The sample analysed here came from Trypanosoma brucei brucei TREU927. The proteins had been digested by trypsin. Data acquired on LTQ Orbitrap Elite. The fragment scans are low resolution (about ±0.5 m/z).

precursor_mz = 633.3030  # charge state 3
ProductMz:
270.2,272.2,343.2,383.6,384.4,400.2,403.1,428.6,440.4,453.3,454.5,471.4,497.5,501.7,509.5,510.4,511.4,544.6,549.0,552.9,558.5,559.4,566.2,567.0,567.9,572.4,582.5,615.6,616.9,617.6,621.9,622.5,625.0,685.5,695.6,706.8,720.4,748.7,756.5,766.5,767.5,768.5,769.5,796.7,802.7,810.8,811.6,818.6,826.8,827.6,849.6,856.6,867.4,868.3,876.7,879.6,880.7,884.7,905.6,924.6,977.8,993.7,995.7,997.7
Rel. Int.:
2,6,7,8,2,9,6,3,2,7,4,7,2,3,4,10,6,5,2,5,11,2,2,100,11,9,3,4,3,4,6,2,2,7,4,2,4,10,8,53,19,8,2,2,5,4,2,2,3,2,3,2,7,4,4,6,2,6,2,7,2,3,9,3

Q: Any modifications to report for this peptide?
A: Negative.

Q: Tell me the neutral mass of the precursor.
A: In daltons, 1896.887, from (m/z − 1.00728) × 3.

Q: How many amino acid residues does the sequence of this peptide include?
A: Peptide length = 16 residues.

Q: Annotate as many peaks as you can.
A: y6+ = 766.5, y7+ +L = 879.6, y8+ +N = 993.7, y13++ = 748.7, b3+ +DMR = 403.1, b6+ +PGY = 720.4, b8+ +GQ = 905.6, b9++ +N = 510.4, b10++ +L = 567.0, y6+ M+1 = 767.5, y7+ M+1 = 880.7

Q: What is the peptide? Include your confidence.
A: DMRPGYGQNLPDYIMK
Estimated confidence: confident, 99%

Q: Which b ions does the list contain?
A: b3, b6, b8, b9 and b10.

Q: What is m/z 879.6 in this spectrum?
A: m/z 879.6 represents y7+, namely the last 7 residues (LPDYIMK), charge 1+.